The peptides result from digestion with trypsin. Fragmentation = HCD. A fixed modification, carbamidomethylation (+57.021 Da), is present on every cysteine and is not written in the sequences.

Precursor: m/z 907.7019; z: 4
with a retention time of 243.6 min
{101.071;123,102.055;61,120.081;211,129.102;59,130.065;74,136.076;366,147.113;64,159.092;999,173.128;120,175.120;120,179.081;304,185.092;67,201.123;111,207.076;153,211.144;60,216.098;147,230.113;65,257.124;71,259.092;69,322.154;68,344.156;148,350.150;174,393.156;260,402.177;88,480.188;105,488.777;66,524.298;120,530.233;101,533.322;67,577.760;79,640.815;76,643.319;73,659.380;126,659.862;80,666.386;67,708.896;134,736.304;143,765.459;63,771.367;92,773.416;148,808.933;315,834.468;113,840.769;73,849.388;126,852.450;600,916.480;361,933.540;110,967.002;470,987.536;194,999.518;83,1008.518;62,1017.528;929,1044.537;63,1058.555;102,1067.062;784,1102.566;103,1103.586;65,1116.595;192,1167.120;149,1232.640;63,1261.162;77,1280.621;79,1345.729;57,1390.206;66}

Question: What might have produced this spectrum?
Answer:
1. (+43.01)-YWSQQIEESTTVVTTQSAEVGAAETTLTELRR (prob. 0.99)

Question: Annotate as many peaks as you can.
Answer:
m/z 101.071: imm Q
m/z 102.055: imm E
m/z 136.076: imm Y
m/z 159.092: imm W
m/z 173.128: internal-TV-28
m/z 175.120: y1
m/z 179.081: a1
m/z 201.123: internal-TV
m/z 207.076: b1
m/z 216.098: internal-SQ
m/z 230.113: internal-TQ
m/z 257.124: internal-QQ
m/z 259.092: internal-EE
m/z 344.156: internal-SQQ
m/z 393.156: b2
m/z 402.177: internal-WSQ
m/z 480.188: b3
m/z 530.233: internal-WSQQ
m/z 708.896: y13^2+
m/z 736.304: b5
m/z 773.416: y14^2+
m/z 808.933: y15^2+
m/z 849.388: b6
m/z 852.450: y16^2+
m/z 916.480: y17^2+
m/z 967.002: y18^2+
m/z 1008.518: y19-18^2+
m/z 1017.528: y19^2+
m/z 1058.555: y20-17^2+
m/z 1067.062: y20^2+
m/z 1116.595: y21^2+
m/z 1167.120: y22^2+
m/z 1261.162: y24^2+
m/z 1390.206: y26^2+

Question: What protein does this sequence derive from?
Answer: Keratin, type I cytoskeletal 18 (KRT18, P05783), residues 270 to 301.